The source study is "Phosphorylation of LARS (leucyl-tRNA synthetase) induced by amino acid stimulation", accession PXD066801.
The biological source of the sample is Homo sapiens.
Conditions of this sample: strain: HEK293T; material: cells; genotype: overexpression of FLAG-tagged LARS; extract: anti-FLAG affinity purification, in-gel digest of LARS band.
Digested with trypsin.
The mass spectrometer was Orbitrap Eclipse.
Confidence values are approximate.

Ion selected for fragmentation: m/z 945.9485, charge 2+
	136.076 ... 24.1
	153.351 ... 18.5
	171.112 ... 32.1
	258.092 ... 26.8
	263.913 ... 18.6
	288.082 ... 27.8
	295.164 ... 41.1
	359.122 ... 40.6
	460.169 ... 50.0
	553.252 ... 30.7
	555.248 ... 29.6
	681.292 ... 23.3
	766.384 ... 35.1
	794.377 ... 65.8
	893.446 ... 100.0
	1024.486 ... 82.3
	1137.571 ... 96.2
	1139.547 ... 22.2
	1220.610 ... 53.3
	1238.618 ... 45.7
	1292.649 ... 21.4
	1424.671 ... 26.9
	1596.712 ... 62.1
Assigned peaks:
295.164,y2+ +LY
171.112,b2+ +VA
681.292,b7+
794.377,b8+ +L
893.446,b9+ +V
1024.486,b10+ +M
1137.571,b11+ +L
1238.618,b12+ +T
1424.671,b14+ +AD
1220.610,b12-H2O+
766.384,a8+
288.082,internal DGD
359.122,internal ADGD
136.076,imm. Y
Peptide call: VASGNDHLVMLTADGDLY, probability 0.99
PTMs: none; Molecular formula: C81H127N21O29S; Calculated monoisotopic mass: 1889.8829 Da; Mass error: -0.3 ppm; Cleavages seen: 9 of 17; Source protein: Regulator of chromosome condensation (RCC1, P18754); Location: 177-194; Taxon: Homo sapiens; Neutral mass: 1889.882 Da; Specificity: one end was not made by the enzyme; Order not shown by the fragments: V1-A2, S3-H7, A13-D14, G15-D16, L17-Y18